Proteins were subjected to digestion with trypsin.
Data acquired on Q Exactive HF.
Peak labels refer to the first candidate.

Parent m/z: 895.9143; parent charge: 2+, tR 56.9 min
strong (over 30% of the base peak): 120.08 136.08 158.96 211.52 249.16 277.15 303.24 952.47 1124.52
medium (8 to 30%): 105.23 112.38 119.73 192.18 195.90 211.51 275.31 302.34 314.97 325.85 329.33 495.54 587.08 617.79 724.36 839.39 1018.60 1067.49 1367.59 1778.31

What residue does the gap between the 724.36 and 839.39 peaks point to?
Gap: 115.03 | Match: aspartate (D) | Residue mass: 115.03

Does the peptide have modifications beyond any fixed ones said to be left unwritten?
No.

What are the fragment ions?
a2	249.16
y10	1124.52
b2	277.15
immonium Y	136.08
immonium F	120.08
y8	952.47
y12	1367.59
y7	839.39
y6	724.36
y9	1067.49

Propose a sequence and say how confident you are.
* LYFDQGDLDSYEVAR [99%]

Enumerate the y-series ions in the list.
y6, y7, y8, y9, y10 and y12.